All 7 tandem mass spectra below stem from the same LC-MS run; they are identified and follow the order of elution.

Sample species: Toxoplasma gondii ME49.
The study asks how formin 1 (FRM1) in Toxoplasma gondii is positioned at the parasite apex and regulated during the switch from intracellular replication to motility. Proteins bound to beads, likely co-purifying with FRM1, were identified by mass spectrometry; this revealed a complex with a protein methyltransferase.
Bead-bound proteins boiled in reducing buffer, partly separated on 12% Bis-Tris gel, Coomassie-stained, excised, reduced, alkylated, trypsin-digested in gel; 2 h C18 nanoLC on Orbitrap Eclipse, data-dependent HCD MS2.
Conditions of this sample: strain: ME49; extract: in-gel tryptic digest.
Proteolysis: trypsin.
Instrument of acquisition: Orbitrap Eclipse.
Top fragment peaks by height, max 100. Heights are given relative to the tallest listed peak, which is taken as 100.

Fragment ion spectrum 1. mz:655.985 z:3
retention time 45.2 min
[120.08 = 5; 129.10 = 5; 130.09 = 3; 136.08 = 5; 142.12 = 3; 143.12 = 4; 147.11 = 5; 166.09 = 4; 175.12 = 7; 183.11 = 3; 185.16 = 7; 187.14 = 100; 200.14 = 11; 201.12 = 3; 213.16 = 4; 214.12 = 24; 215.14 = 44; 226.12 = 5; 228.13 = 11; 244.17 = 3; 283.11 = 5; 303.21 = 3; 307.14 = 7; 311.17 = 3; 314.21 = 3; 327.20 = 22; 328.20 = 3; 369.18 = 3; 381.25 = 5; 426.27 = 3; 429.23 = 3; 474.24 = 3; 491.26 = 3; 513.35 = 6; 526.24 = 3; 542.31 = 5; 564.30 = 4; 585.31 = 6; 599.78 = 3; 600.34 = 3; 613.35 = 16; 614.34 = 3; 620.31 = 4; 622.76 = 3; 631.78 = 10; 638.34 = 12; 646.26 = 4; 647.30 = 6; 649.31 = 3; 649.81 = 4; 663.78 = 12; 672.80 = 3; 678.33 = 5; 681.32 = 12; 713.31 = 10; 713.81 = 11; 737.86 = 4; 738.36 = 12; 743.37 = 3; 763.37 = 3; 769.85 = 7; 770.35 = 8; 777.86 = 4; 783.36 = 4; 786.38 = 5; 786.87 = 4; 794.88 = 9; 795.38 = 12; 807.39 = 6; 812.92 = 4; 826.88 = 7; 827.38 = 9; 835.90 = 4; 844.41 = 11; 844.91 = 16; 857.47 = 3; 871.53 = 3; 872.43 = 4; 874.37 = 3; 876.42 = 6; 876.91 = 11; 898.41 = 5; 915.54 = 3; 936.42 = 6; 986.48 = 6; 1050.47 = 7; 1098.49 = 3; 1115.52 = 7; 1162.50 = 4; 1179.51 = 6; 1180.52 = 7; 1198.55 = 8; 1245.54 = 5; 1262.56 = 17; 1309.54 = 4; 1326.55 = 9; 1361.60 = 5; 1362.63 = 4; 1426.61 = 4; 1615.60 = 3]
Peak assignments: y1 +K 147.11, y2 +R 303.21, y4 +NM[Oxidation] 564.30, y5 +N 678.33, y6 +E 807.39, y7 +E 936.42, y8 +N 1050.47, y9 +E 1179.51, y10 +M[Oxidation] 1326.55, y10^2+ 663.78, y11^2+ +V 713.31, y12^2+ +L 769.85, y13^2+ +N 826.88, y14^2+ +V 876.42, b2 +TL 215.14, b3 +V 314.21, y1-H2O 129.10, y1-NH3 130.09, y5-CH4SO 614.34, y7-CH4SO 872.43, y8-CH4SO 986.48, y9-CH4SO 1115.52, y9-NH3 1162.50, y10-CH4SO 1262.56, y10-NH3 1309.54, y10-CH4SO^2+ 631.78, y11-CH4SO^2+ 681.32, y12-CH4SO^2+ 737.86, y13-CH4SO^2+ 794.88, y14-CH4SO^2+ 844.41, a2 187.14, internal-LVN 327.20, internal-VNLV 426.27, y11^2+ 13C 713.81, y12^2+ 13C 770.35, y13-CH4SO^2+ 13C 795.38, y13^2+ 13C 827.38, y14-CH4SO^2+ 13C 844.91, y14^2+ 13C 876.91, y9 13C 1180.52
ID: TLVNLVM[Oxidation]ENEENNM[Oxidation]RK
ID confidence: 99%
PTMs: oxidation on M7 and oxidation on M14
Protein: Anonymous antigen-1, putative (TGME49_312630, S8ERI9)

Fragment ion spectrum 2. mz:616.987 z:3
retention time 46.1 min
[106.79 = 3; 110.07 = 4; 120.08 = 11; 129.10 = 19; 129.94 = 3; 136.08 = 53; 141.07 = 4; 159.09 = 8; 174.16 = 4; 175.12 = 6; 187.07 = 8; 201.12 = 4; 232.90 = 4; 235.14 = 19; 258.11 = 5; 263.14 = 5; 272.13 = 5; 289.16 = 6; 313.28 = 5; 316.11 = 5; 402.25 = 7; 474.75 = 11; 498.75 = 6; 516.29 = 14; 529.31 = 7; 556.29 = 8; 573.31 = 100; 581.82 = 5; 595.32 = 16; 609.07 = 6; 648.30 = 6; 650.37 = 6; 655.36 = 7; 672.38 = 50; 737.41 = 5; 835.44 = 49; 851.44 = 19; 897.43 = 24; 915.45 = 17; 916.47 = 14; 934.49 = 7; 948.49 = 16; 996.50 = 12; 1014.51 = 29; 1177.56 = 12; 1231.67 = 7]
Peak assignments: y1 +R 175.12, y2 +N 289.16, y3 +I 402.25, y4 +N 516.29, y5 +G 573.31, y6 +V 672.38, y7 +Y 835.44, y11 1231.67, b2 +AD 187.07, b3 +E 316.11, b9 915.45, b10 +V 1014.51, y2-NH3 272.13, y5-NH3 556.29, y6-NH3 655.36, b9-H2O 897.43, b10-H2O 996.50, b10-H2O^2+ 498.75, internal-VT 201.12, internal-VY-CO 235.14, internal-VY 263.14, imm Y 136.08
ID: ADESSKPVTVYVGNINR
ID confidence: 99%
PTMs: none
Protein: PWI domain-containing protein (TGME49_270770, S8EYE3)

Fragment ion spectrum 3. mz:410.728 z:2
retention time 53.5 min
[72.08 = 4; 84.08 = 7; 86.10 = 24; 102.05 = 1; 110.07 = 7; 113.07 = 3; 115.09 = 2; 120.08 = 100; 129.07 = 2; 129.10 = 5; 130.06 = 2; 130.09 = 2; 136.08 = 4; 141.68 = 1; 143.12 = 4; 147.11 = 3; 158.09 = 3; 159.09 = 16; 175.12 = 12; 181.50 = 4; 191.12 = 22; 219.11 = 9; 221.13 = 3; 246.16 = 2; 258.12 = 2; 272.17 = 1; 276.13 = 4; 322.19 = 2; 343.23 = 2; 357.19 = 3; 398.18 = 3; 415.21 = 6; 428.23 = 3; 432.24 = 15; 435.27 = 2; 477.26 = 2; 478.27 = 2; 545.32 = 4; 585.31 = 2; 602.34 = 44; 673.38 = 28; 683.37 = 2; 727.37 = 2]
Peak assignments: y1 +R 175.12, y2 +A 246.16, y3 +W 432.24, y4 +I 545.32, y5 +G 602.34, y6 +A 673.38, b2 +FA 219.11, b3 +G 276.13, y1-NH3 158.09, y3-NH3 415.21, y5-NH3 585.31, b3-H2O 258.12, a2 191.12, internal-AG 129.07, internal-GIW 357.19, internal-AGIW 428.23, imm L/I 86.10, imm F 120.08, imm W 159.09
ID: FAGIWAR
ID confidence: 99%
PTMs: none
Protein: AMP-binding enzyme domain-containing protein (TGME49_247760, S8G9K1)

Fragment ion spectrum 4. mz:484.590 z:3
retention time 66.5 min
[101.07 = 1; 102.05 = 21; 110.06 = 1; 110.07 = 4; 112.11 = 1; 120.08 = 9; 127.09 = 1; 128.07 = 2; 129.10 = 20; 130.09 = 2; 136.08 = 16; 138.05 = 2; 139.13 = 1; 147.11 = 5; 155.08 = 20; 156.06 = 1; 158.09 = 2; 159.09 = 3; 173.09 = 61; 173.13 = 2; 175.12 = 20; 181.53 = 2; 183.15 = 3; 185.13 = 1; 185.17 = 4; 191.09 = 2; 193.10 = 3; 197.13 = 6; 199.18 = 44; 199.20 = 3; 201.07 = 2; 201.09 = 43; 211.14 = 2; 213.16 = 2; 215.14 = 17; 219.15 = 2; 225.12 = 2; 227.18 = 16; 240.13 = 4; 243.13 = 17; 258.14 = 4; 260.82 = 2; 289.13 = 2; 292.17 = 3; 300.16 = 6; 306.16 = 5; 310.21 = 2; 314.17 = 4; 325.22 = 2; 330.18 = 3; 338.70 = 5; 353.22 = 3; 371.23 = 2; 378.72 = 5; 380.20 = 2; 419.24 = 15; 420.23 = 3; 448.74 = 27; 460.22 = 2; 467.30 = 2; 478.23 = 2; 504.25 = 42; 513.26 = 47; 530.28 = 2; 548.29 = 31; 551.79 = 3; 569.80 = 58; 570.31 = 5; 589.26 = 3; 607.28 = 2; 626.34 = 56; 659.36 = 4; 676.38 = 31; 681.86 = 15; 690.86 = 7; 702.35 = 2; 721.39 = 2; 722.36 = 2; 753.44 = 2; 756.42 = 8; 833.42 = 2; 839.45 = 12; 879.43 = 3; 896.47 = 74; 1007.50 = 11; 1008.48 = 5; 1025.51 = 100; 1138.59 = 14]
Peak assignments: y1 +R 175.12, y2 +M 306.16, y3 +L 419.24, y4 +E 548.29, y5 +K 676.38, y5^2+ 338.70, y6 +Y 839.45, y6^2+ 420.23, y7 +G 896.47, y7^2+ 448.74, y8 +E 1025.51, y8^2+ 513.26, y9 +I 1138.59, y9^2+ 569.80, y10^2+ +L 626.34, y11^2+ +E 690.86, b2 +AE 201.09, b3 +L 314.17, y1-NH3 158.09, y4-H2O 530.28, y5-NH3^2+ 330.18, y7-NH3 879.43, y8-H2O 1007.50, y8-NH3 1008.48, y8-H2O^2+ 504.25, y11-H2O^2+ 681.86, a2 173.09, internal-LI-CO 199.18, internal-EL-CO 215.14, internal-EL-H2O 225.12, internal-LI 227.18, internal-KE-H2O 240.13, internal-EL 243.13, internal-KE 258.14, internal-YK 292.17, internal-IEG 300.16, internal-KEL-H2O 353.22, internal-KEL 371.23, internal-EGYK 478.23, imm E 102.05, imm Y 136.08
ID: AELIEGYKELMR
ID confidence: 99%
PTMs: none
Protein: non-specific serine/threonine protein kinase (CDPK1, A0A125YH30)

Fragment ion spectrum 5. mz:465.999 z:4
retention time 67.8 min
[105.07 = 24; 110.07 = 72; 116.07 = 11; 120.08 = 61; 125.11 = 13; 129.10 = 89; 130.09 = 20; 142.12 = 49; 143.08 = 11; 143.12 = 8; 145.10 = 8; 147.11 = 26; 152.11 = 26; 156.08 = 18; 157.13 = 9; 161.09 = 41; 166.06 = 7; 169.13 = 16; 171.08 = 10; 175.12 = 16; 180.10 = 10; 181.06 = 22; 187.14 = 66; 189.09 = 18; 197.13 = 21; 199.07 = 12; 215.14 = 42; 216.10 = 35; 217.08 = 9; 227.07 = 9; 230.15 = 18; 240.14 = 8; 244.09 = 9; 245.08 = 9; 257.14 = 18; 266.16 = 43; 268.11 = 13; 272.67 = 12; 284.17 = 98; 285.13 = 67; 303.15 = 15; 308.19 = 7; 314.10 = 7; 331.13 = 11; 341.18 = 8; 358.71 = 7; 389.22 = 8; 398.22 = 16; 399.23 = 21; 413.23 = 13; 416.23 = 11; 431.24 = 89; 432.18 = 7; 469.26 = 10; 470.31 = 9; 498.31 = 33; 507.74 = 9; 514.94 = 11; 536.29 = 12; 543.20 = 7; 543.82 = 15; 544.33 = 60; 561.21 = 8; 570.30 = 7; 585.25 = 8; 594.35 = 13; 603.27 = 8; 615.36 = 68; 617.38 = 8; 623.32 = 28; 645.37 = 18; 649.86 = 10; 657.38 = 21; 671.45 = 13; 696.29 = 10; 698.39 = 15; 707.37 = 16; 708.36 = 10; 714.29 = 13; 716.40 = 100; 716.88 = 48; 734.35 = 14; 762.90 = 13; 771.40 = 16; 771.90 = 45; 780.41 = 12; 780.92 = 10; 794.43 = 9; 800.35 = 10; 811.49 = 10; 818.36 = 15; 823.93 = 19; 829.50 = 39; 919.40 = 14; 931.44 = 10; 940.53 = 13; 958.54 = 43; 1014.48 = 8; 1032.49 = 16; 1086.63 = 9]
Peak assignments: y1 +K 147.11, y2 +H 284.17, y3 +F 431.24, y4 +I 544.33, y4^2+ 272.67, y5 +A 615.36, y5^2+ 308.19, y6 +T 716.40, y6^2+ 358.71, y7 +L 829.50, y8 +E 958.54, y9 +K 1086.63, y9^2+ 543.82, y10^2+ +T 594.35, y13^2+ +QDE 780.41, y14^2+ +S 823.93, b2 +LT 215.14, b9 1032.49, y1-H2O 129.10, y1-NH3 130.09, y2-H2O 266.16, y3-H2O 413.23, y6-H2O 698.39, y7-H2O 811.49, y8-H2O 940.53, y11-H2O^2+ 649.86, y13-H2O^2+ 771.40, y13-NH3^2+ 771.90, b2-H2O 197.13, b9-H2O 1014.48, b9-H2O^2+ 507.74, b13-NH3^2+ 707.37, a2 187.14, internal-TS-CO 161.09, internal-TS-H2O 171.08, internal-TS 189.09, internal-SQ 216.10, internal-DE-CO 217.08, internal-DE-H2O 227.07, internal-TK 230.15, internal-QD 244.09, internal-DE 245.08, internal-FH-CO 257.14, internal-FH 285.13, internal-SQD 331.13, internal-IFH 398.22, internal-AIFH 469.26, imm H 110.07, imm F 120.08
ID: LTSQDETKELTAIFHK
ID confidence: 99%
PTMs: none
Protein: non-specific serine/threonine protein kinase (CDPK1, A0A125YH30)

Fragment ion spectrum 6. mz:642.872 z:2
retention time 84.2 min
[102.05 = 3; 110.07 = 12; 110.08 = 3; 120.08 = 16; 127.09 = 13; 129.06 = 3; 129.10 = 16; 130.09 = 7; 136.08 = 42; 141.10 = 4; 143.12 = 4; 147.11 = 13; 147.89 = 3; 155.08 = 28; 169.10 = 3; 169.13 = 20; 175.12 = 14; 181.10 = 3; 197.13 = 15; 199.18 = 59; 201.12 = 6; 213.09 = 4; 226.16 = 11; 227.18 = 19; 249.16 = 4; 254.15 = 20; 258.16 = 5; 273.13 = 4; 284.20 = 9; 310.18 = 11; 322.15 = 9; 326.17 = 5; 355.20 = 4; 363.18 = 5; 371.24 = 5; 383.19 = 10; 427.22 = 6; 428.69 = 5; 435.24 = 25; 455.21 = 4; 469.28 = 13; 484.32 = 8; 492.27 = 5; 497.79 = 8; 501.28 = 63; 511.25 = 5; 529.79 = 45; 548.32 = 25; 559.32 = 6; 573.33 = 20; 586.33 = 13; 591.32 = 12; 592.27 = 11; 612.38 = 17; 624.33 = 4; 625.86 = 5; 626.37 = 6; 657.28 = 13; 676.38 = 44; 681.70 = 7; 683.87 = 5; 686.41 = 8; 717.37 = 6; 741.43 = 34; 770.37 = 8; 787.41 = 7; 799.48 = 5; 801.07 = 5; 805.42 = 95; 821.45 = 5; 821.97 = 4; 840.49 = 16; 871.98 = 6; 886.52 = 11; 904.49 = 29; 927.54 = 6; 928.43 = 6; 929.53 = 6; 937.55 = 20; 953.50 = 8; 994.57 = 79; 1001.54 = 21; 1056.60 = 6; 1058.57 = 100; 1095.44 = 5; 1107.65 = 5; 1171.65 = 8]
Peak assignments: y1 +R 175.12, y2 +M[Oxidation] 322.15, y3 +L 435.24, y4 +I 548.32, y5 +Q 676.38, y6 +E 805.42, y7 +V 904.49, y8 +P 1001.54, y8^2+ 501.28, y9 +G 1058.57, y9^2+ 529.79, y10 +L 1171.65, y10^2+ 586.33, b2 +LL 227.18, b3 +G 284.20, y2-CH4SO 258.16, y3-CH4SO 371.24, y4-CH4SO 484.32, y5-CH4SO 612.38, y6-CH4SO 741.43, y6-H2O 787.41, y7-CH4SO 840.49, y8-CH4SO 937.55, y8-CH4SO^2+ 469.28, y8-H2O^2+ 492.27, y9-CH4SO 994.57, y9-CH4SO^2+ 497.79, y10-CH4SO 1107.65, a2 199.18, internal-GP-CO 127.09, internal-GP 155.08, internal-PV-CO 169.13, internal-PV 197.13, internal-GPV 254.15, internal-PVE 326.17, internal-GPVE 383.19, imm E 102.05
ID: LLGPVEQILM[Oxidation]R
ID confidence: 99%
PTMs: oxidation on M10
Protein: cAMP-dependent protein kinase regulatory subunit (TGME49_242070, A0A125YLM6)

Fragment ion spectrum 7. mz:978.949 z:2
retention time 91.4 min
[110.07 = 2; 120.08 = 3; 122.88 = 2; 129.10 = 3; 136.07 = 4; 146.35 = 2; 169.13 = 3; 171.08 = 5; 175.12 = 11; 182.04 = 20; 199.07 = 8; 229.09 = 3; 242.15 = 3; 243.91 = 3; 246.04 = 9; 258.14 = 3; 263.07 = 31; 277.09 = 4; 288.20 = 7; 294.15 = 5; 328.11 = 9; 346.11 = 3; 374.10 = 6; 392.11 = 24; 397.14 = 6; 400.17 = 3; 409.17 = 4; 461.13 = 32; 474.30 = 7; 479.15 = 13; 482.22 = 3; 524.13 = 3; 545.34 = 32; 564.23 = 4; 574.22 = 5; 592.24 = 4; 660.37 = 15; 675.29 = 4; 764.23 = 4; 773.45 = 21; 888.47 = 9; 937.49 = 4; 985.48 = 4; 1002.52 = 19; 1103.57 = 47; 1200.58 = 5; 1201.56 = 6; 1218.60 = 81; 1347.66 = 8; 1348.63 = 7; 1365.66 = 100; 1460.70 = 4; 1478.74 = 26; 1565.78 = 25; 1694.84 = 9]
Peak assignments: y1 +R 175.12, y2 +I 288.20, y4 +SV 474.30, y5 +A 545.34, y6 +D 660.37, y7 +L 773.45, y8 +D 888.47, y9 +N 1002.52, y10 +T 1103.57, y11 +D 1218.60, y12 +F 1365.66, y13 +L 1478.74, y14 +S 1565.78, b2 +DM[Oxidation] 263.07, b3 +E 392.11, b4 +S 479.15, y11-H2O 1200.58, y11-NH3 1201.56, y12-H2O 1347.66, y12-NH3 1348.63, b2-CH4SO 199.07, b3-CH4SO 328.11, b3-H2O 374.10, b4-H2O 461.13, b5-H2O 574.22, b6-CH4SO 675.29, internal-ASV 258.14, internal-M[Oxidation]E 277.09, imm F 120.08
ID: DM[Oxidation]ESLFDTNDLDASVIR
ID confidence: 99%
PTMs: oxidation on M2
Protein: Eukaryotic translation initiation factor 3 subunit C (TGME49_294620, S8GL66)